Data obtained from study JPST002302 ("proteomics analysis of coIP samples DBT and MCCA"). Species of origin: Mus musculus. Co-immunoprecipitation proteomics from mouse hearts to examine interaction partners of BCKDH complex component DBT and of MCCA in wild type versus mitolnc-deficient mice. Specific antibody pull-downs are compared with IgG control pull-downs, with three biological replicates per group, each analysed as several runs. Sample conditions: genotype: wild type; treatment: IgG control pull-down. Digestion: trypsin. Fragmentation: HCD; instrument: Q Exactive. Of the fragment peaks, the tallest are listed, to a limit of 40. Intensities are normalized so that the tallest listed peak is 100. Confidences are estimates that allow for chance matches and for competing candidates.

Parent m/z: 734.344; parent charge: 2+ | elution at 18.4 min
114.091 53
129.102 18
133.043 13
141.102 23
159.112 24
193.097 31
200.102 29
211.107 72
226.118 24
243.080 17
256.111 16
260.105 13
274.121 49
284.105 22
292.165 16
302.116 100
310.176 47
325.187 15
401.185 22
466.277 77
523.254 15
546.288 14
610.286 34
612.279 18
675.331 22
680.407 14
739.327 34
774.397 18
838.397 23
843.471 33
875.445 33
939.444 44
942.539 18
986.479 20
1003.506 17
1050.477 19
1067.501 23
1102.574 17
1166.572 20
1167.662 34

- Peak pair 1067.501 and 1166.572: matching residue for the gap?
  Peak-to-peak difference 99.071; matches valine (V), residue mass 99.068.

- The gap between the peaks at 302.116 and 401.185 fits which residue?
  The spacing of 99.069 matches valine (V), whose residue mass is 99.068.

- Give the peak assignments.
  {"y5": 523.254, "y6 +S": 610.286, "y7 +E": 739.327, "y8 +V": 838.397, "y9 +T": 939.444, "y10 +Q": 1067.501, "y11 +V": 1166.572, "b2 +[+42.0106]-VC[+57.0215]": 302.116, "b3 +V": 401.185, "y1-18": 129.102, "y6-64": 546.288, "y7-64": 675.331, "y8-64": 774.397, "y9-64": 875.445, "y10-64": 1003.506, "y10-17": 1050.477, "y11-64": 1102.574, "b2-18": 284.105, "b5-18": 612.279, "a1": 114.091, "a2": 274.121, "C[+57.0215]V internal": 260.105, "Imm-C(cam)": 133.043}

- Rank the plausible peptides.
  [+42.0106]-VC[+57.0215]VQTVESGAM[+15.9949]TK
Match confidence: high
Lower-ranked matches: none close

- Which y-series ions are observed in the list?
  y5, y6, y7, y8, y9, y10 and y11.

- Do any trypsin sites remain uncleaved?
  No missed sites.

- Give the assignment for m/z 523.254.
  m/z 523.254 is labelled y5, which refers to the last 5 residues (GAMTK), charge 1+.

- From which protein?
  Isocitrate dehydrogenase [NADP], mitochondrial (Idh2, P54071), residues 401 to 413.